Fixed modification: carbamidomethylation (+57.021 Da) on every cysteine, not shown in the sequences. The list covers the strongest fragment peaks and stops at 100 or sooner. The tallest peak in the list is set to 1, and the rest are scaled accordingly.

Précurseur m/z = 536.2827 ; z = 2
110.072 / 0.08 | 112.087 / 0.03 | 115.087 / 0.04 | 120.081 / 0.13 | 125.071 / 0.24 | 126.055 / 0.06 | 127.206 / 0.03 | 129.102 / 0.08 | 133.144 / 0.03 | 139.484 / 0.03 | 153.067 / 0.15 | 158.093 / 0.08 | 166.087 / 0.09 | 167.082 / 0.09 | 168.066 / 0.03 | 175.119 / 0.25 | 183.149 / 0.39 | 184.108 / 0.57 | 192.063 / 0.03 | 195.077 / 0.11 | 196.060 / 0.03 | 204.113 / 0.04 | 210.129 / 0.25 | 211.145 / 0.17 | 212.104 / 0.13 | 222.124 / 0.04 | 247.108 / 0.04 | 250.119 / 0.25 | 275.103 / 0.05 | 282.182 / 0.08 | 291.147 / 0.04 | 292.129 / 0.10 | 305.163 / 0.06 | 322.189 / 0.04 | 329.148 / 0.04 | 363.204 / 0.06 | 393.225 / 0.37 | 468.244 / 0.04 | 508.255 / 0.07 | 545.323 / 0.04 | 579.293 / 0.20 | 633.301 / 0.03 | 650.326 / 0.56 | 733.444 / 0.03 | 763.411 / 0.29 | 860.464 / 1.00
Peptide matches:
1. NPPLAADAFR (prob. 99%)
Modifications: none | Calculated mass: 1070.5509 Da | Intensity explained: 72% | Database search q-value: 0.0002 | Organism: Cupriavidus necator | Observed mass: 1070.551 Da | Stretches of unproven order: N1-P2
Assignments: y(1)+ = 175.119 | y(2)+ = 322.189 | y(3)+ = 393.225 | y(4)+ = 508.255 | y(5)+ = 579.293 | y(6)+ = 650.326 | y(7)+ = 763.411 | y(8)+ = 860.464 | b(2)+ = 212.104 | y(1)-NH3+ = 158.093 | y(2)-NH3+ = 305.163 | y(6)-NH3+ = 633.301 | b(2)-NH3+ = 195.077 | b(3)-H2O+ = 291.147 | b(3)-NH3+ = 292.129 | a(2)+ = 184.108 | int(PL-CO) = 183.149 | int(PL) = 211.145 | int(PLA) = 282.182 | int(AADA) = 329.148 | int(PLAAD) = 468.244 | R-NH3 immonium = 112.087 | F immonium = 120.081

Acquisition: Species: Cupriavidus necator H16. Recorded for this sample: strain: Re2058/pCB113 (derived from H16); material: promoter pull-down eluate from crude protein extract; medium: mineral salts medium with canola oil and urea; treatment: promoter DNA pull-down. Peptides were generated by digestion with trypsin. Which instrument? Q Exactive HF. Fragment m/z values are singly charged equivalents where a charge could be assigned, and as recorded otherwise.